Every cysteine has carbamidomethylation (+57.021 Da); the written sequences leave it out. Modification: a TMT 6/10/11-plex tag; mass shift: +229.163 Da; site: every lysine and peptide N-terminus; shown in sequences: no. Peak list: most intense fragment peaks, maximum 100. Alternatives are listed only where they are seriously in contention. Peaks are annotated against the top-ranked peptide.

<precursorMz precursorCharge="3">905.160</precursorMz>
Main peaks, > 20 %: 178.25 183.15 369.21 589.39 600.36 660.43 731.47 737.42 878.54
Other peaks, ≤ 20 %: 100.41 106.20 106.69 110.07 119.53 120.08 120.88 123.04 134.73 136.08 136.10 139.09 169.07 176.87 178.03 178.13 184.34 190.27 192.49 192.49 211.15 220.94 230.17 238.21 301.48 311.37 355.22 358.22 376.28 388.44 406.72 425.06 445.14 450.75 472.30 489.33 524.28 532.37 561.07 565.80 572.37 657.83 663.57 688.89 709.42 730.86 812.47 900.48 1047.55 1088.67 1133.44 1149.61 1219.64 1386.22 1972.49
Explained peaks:
376.28 → y1+ +K
532.37 → y3+ +GV
589.39 → y4+ +G
660.43 → y5+ +A
731.47 → y6+ +A
878.54 → y7+ +F
1088.67 → y9+ +PI
472.30 → b2+ +IE
600.36 → b3+ +Q
737.42 → b4+ +H
369.21 → b4++
900.48 → b5+ +Y
450.75 → b5++
1047.55 → b6+ +F
524.28 → b6++
1219.64 → b8+ +TA
565.80 → b7-H2O++
730.86 → b11-H2O++
572.37 → a3+
709.42 → a4+
183.15 → int PI-CO
211.15 → int PI
358.22 → int FPI
110.07 → H immonium
120.08 → F immonium
136.08 → Y immonium
230.17 → cleaved tag
Likeliest peptide: IEQHYFTAGDSFPIFAAGGVK
Assignment confidence: secure, 99%
Next best: none
Modifications: only the fixed ones
Formula: C122[13C]8H191N27[15N]2O34
Calculated mass: 2712.4317 Da
Intensity explained: 61%
Bond coverage: 13 of 20
From protein: Nitrilase/cyanide hydratase and apolipoprotein N-acyltransferase (Dhaf_0264, B8G0R3)
Location: 120-140
Species: Desulfitobacterium hafniense
Measured neutral mass: 2712.458 Da

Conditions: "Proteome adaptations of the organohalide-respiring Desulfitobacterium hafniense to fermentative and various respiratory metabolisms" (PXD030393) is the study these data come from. The sample was obtained from Desulfitobacterium hafniense DCB-2. Sample details: strain: DCB-2; material: cells; extract: OFF-Gel peptide fraction; fraction: 05. The peptides come from proteins digested with trypsin. Instrument used: Orbitrap Fusion Lumos. Fragmentation used: HCD.